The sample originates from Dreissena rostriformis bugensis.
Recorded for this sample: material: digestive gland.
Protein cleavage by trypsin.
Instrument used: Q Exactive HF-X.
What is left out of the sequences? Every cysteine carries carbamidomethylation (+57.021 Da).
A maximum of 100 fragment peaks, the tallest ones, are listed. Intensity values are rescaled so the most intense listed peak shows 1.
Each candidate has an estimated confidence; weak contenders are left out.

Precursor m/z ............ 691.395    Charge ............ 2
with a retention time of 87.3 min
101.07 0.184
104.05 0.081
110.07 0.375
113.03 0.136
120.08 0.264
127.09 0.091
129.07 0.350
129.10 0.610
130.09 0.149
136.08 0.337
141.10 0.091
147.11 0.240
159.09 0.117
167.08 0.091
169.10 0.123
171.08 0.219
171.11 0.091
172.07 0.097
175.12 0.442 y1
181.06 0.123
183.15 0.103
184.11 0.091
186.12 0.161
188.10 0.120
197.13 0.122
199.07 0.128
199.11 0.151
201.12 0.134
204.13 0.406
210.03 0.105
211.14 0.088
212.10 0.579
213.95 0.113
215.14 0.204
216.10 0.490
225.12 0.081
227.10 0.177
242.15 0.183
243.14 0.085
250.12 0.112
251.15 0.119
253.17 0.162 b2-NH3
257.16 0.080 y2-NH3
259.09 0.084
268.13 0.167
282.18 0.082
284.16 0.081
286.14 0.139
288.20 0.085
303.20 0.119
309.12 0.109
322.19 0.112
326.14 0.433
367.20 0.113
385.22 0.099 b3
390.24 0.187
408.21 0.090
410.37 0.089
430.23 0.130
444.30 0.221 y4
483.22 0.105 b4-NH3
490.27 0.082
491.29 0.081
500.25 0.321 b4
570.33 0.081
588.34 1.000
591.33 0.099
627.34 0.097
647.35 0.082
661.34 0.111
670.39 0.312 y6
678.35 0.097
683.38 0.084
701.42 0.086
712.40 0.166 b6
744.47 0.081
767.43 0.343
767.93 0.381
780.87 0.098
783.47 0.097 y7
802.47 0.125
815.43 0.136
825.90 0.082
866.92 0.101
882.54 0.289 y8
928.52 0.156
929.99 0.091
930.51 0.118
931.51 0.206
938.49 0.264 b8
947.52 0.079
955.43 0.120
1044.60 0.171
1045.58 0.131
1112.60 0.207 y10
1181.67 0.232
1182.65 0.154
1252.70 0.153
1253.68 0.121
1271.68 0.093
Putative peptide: LRDDVLPELGVR
Assignment confidence: 99%
Lower-ranked matches: -
Modified residues: none
Chemical formula: C60H104N18O19
Monoisotopic mass: 1380.7725 Da
Backbone bonds with an ion: 7 of 11
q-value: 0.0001
Measured neutral mass: 1380.775 Da
Further peaks fit a co-eluting peptide: TNPNNPALAHLETIPTSVGK (3+), giving y1 = 147.11, y2 = 204.13, b2 = 216.10, y3 = 303.20, y4 = 390.24, y5 = 491.29, y6 = 588.34, y7 = 701.42, y8 = 802.47, y9 = 931.51, y10 = 1044.60, y12 = 1252.70